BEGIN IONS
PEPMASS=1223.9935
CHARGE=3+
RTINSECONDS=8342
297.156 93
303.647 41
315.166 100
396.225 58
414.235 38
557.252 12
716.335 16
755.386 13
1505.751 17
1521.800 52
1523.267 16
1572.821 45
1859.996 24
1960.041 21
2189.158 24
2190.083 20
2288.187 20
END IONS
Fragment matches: 1505.751 [y12+] | 1859.996 [y16+] | 2189.158 [y19+ +TEV] | 2288.187 [y20+ +V] | 1521.800 [y28++] | 315.166 [b3+ +VNT] | 414.235 [b4+ +V] | 297.156 [b3-H2O+] | 396.225 [b4-H2O+] | 557.252 [internal PGTSVD]
Rank 1: VNTVITPGTSVDVVVTEVGIAINPNRPDLIEYFK
Probability: 60%
Competing matches: anything else 40%
Measured neutral mass: 3668.959 Da

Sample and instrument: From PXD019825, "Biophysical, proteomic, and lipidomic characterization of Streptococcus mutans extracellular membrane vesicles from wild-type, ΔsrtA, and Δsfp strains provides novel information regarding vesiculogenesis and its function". The sample under study is from Streptococcus mutans serotype C. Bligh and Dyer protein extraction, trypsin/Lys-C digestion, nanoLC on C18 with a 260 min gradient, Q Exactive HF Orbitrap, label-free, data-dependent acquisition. Conditions of this sample: material: cytoplasmic membrane; medium: Terleckyj defined medium; genotype: sfp deletion. Proteolytic enzyme: trypsin. Instrument of acquisition: Q Exactive HF.